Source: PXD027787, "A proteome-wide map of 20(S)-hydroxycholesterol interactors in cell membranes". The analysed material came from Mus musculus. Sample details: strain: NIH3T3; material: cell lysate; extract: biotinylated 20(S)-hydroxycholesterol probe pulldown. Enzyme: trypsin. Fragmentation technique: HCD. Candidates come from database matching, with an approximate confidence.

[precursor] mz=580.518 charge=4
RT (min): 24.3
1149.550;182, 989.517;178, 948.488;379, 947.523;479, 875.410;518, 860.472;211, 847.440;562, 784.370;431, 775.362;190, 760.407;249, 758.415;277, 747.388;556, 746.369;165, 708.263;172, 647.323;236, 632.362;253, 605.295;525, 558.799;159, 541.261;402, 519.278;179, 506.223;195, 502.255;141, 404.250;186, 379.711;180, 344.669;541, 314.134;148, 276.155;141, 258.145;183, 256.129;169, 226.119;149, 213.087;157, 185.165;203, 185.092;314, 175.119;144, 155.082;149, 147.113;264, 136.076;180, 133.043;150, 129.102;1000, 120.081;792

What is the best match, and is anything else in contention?
FKDDVM(ox)PGTYC(cam)EIDLDKEK
P(correct): 99%

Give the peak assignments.
y1 at 147.113, y2 at 276.155, y3 at 404.250, y4 at 519.278, y5 at 632.362, y6 at 747.388, y7 at 860.472, y8 at 989.517, y9 at 1149.550, y13^2+ at 784.370, b4 at 506.223, b5 at 605.295, y1-H2O at 129.102, y2-H2O at 258.145, y4-NH3 at 502.255, y13-H2O^2+ at 775.362, int(PG) at 155.082, int(PGT) at 256.129, int(PGTYC(cam)E) at 708.263, immonium F at 120.081, immonium C(cam) at 133.043, immonium Y at 136.076